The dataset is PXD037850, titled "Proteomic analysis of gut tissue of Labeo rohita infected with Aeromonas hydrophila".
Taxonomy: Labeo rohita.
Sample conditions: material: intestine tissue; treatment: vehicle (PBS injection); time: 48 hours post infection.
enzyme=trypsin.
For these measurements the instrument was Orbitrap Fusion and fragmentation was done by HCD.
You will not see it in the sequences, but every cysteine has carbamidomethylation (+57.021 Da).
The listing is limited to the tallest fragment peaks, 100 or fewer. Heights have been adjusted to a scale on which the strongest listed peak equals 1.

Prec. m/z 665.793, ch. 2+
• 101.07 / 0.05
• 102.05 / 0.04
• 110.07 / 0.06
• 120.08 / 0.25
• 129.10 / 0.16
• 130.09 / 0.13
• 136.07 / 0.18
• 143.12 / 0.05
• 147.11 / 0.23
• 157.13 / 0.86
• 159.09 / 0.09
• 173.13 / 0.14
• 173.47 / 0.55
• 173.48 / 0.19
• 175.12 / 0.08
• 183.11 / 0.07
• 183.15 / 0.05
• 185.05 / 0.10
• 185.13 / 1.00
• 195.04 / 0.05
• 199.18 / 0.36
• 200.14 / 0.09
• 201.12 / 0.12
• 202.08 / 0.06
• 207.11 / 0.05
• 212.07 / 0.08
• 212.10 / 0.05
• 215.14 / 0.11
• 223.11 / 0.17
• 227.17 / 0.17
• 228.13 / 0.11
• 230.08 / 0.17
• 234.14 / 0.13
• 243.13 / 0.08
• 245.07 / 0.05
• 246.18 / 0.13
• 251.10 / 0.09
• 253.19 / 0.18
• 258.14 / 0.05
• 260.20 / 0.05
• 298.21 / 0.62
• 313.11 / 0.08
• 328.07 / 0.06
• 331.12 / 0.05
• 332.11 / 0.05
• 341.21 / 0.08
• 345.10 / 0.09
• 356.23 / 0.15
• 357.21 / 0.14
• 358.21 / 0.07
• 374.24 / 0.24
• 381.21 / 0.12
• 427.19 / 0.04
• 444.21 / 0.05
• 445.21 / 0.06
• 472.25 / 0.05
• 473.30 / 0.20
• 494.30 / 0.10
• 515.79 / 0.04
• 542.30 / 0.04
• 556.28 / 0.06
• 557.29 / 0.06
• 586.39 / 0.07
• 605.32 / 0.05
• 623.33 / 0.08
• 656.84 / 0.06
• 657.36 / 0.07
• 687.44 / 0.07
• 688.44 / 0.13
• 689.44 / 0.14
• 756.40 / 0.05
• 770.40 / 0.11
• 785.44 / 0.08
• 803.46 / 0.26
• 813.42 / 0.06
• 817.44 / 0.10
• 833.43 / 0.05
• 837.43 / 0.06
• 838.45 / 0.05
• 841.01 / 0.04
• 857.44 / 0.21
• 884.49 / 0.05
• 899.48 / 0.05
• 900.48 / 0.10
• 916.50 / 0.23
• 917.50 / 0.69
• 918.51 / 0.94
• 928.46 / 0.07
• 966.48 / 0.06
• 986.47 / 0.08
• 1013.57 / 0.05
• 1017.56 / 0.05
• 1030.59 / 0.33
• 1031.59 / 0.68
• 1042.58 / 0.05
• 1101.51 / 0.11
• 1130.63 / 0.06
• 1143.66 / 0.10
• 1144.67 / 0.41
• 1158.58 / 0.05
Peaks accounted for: 147.11: y1+ +K, 234.14: y2+ +S, 381.21: y3+ +F, 494.30: y4+ +L, 623.33: y5+ +E, 770.40: y6+ +F, 857.44: y7+ +S, 986.47: y8+ +E, 1101.51: y9+ +D, 230.08: b2+ +DN, 345.10: b3+ +D, 129.10: y1-H2O+, 130.09: y1-NH3+, 605.32: y5-H2O+, 212.07: b2-H2O+, 328.07: b3-NH3+, 202.08: a2+, 102.05: E immonium, 120.08: F immonium
Proposed sequence: DNDESFELFSK
Estimated confidence: good
Close rivals: n/a
Monoisotopic mass: 1329.5725 Da | Cleavages seen: 9 of 10 | From protein: Calpain-1 catalytic subunit-like protein (ROHU_007685, A0A498MIG2) | Residues: 1082-1092 | Taxon: Labeo rohita | Neutral mass: 1329.571 Da